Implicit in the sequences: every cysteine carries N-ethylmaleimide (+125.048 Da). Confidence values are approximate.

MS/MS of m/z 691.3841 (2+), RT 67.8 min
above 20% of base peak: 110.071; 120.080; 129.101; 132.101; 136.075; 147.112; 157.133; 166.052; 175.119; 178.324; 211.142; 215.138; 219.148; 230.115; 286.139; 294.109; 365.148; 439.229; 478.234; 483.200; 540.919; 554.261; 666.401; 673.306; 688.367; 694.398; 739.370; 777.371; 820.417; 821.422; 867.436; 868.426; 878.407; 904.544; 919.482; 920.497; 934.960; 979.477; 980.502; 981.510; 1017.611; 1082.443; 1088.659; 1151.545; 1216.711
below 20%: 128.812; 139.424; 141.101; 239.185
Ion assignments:
- y1 +M[Oxidation], 166.052
- y2 +Q, 294.109
- y3 +A, 365.148
- y4 +L, 478.234
- y6 +PL, 688.367
- b7, 694.398
- b9 +PL, 904.544
- b10 +L, 1017.611
- b11 +A, 1088.659
- b12 +Q, 1216.711
- y2-CH4SO, 230.115
- a7, 666.401
Putative peptide: GRPGNLVPLLAQM[Oxidation] - 80%

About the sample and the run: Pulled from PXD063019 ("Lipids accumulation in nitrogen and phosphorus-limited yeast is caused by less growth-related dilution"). Species listed for the study: Yarrowia lipolytica and Rhodotorula toruloides. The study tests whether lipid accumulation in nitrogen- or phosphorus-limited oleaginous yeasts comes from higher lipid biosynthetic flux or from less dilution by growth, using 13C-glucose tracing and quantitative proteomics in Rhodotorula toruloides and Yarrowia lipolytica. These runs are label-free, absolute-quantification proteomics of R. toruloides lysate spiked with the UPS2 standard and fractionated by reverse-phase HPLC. The sample: strain: IFO0880; material: cells; method: label-free data-dependent acquisition, Orbitrap Fusion Lumos. Digestion protease: trypsin. Precursor fragmentation: HCD.